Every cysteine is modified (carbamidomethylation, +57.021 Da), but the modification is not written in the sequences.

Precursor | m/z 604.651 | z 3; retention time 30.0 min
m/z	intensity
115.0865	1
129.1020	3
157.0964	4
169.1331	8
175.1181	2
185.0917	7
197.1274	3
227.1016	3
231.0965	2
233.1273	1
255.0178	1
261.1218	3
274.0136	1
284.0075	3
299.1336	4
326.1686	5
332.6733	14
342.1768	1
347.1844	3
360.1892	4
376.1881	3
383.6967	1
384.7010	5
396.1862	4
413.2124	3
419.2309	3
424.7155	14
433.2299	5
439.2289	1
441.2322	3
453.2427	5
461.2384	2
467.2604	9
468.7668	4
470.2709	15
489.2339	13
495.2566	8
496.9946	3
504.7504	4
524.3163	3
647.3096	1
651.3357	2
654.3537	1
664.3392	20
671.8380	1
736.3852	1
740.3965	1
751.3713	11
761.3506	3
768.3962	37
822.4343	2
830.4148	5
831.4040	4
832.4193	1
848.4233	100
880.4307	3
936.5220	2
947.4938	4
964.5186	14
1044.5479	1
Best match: KQNVPSGGPVPSPQTYR
Probability: 99%
Alternative assignments: none found
Chemical formula: C79H126N24O25
Calculated monoisotopic mass: 1810.9326 Da
Matched intensity: 77%
Source protein: Protein PRRC2B (PRRC2B, Q5JSZ5)
Position in protein: 2142-2158
Organism: Homo sapiens
Stretches of unproven order: K1-V4, P5-S6, P13-Q14, T15-Y16
Assigned peaks:
mz,ion
175.1181,y1
439.2289,y3
664.3392,y5
332.6733,y5++
751.3713,y6
376.1881,y6++
848.4233,y7
424.7155,y7++
947.4938,y8
1044.5479,y9
671.8380,y13++
470.2709,b4
654.3537,b6
768.3962,b8
384.7010,b8++
433.2299,b9++
964.5186,b10
647.3096,y5-NH3
830.4148,y7-H2O
831.4040,y7-NH3
453.2427,b4-NH3
347.1844,b7-H2O++
936.5220,a10
157.0964,int PS-CO
169.1331,int VP-CO
185.0917,int PS
197.1274,int VP
299.1336,int PSGG
342.1768,int QNV
396.1862,int PSGGP
495.2566,int PSGGPV

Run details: Material from Homo sapiens was analysed. Ion dissociation was performed by HCD.